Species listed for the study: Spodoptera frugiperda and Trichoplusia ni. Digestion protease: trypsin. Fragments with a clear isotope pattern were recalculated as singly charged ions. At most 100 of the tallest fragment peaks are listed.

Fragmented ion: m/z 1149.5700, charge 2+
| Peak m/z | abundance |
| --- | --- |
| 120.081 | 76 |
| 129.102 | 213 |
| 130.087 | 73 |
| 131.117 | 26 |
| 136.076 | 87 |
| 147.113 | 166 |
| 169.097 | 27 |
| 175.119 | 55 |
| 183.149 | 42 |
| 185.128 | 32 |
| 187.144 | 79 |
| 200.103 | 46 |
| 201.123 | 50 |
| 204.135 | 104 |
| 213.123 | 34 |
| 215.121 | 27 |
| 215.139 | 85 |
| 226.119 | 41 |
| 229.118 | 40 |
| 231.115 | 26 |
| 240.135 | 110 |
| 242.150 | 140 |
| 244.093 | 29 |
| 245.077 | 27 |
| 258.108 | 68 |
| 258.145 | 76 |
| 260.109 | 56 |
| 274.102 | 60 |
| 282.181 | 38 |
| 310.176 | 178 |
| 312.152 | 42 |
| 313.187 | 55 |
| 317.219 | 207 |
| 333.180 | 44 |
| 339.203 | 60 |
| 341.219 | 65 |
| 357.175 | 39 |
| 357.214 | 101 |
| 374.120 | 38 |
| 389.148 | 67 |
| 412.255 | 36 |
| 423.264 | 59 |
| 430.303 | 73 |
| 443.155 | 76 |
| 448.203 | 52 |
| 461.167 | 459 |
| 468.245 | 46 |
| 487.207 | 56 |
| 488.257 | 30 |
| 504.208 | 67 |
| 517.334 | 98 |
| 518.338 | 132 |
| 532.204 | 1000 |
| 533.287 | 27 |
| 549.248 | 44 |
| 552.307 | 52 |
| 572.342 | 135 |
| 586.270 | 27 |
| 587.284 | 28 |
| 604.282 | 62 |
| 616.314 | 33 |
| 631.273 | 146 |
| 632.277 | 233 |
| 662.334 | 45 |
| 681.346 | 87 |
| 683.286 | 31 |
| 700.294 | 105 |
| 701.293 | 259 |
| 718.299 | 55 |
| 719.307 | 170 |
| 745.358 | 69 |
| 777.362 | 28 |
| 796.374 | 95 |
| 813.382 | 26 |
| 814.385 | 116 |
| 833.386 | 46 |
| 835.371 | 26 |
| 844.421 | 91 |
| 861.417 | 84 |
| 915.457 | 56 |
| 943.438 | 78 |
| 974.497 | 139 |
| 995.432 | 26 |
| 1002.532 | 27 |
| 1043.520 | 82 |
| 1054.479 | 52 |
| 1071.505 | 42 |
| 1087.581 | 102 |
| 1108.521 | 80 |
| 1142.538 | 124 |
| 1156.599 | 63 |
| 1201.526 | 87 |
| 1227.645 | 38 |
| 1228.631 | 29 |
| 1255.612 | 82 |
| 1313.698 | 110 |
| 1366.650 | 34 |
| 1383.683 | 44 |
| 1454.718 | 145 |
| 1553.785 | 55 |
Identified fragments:
y1 +K	147.113
y2 +Y	310.176
y3 +L	423.264
y4 +E	552.307
y5 +E	681.346
y6 +D	796.374
y7 +F	943.438
y8 +Q	1071.505
y9 +A	1142.538
y10 +L	1255.612
y11 +Q	1383.683
y12 +A	1454.718
y13 +V	1553.785
b2 +KE	258.145
b3 +V	357.214
b4 +M	488.257
b5 +Q	616.314
b6 +E	745.358
b7 +V	844.421
b8 +A	915.457
b9 +Q	1043.520
b10 +L	1156.599
b11 +A	1227.645
y1-18	129.102
y1-17	130.087
y8-17	1054.479
y11-17	1366.650
b2-18	240.135
b3-18	339.203
internal AQL	313.187
internal QEV	357.175
internal DEE	374.120
internal MQE	389.148
internal VAQL	412.255
internal DEEL	487.207
F immonium	120.081
Y immonium	136.076
Candidate: KEVMQEVAQLAQFDEELYK
Estimated probability: 0.99
Modified residues: none; Monoisotopic mass: 2297.1249 Da; Error: +0.2 ppm; Intensity explained: 33%; Backbone bonds with an ion: 17 of 18; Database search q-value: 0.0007; Neutral mass: 2297.125 Da; Order not shown by the fragments: K1-E2